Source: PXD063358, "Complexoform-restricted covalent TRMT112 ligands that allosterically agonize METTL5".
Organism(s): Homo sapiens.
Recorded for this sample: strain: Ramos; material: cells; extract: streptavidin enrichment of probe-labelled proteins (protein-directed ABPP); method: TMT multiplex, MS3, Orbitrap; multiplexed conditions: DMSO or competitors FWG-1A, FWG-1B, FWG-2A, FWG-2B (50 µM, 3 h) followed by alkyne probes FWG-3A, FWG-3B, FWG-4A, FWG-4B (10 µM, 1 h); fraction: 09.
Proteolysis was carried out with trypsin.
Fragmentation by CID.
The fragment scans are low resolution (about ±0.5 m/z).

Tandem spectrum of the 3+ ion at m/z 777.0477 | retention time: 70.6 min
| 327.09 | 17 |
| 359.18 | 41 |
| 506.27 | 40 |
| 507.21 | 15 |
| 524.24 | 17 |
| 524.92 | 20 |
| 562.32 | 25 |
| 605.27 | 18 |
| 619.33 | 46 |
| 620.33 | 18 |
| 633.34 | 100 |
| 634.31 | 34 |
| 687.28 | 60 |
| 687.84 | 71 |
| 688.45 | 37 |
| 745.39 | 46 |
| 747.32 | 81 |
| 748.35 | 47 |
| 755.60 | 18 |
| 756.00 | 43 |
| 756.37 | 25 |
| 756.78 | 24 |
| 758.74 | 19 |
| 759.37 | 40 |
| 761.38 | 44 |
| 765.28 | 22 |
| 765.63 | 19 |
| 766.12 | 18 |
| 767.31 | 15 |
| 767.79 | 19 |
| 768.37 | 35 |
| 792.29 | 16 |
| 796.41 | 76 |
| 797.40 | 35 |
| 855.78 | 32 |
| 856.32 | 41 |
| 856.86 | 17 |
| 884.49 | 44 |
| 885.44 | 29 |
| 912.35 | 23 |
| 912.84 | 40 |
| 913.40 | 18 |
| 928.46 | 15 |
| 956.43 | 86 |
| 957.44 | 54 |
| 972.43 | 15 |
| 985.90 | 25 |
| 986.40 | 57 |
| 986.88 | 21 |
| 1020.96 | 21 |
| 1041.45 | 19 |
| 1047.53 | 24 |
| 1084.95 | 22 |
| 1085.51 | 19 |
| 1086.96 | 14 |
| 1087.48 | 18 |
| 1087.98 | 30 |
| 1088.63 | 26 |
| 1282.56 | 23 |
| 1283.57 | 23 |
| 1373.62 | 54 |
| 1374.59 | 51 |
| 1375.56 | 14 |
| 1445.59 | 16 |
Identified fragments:
359.18,y3
506.27,y4
619.33,y5
747.32,y6
1047.53,y8
524.24,y8++
1373.62,y11
687.28,y11++
767.79,y12++
562.32,b3
633.34,b4
796.41,b5
956.43,b6
1282.56,b9
1445.59,b10
792.29,b11++
856.32,b12++
912.84,b13++
986.40,b14++
928.46,a6
884.49,y7 or y14++
1020.96,b15-NH3++ or b15-H2O++
507.21,y4 13C
620.33,y5 13C
634.31,b4 13C
748.35,y6 13C
797.40,b5 13C
957.44,b6 13C
1374.59,y11 13C
Sequence: [TMTpro]-SGLAYC[Carbamidomethyl]PNDYHQLFSPR (confidence 99%)
Elemental formula: C98[13C]7H154N26[15N]2O30S; Calculated mass: 2328.1282 Da; Precursor mass error: -3.0 ppm; Share of listed intensity explained: 57%; Source protein: Leupaxin (LPXN, O60711); Location: 194-210; Measured neutral mass: 2328.121 Da; Order not fixed by the main ion series: S1-L3, P7-D9, S15-R17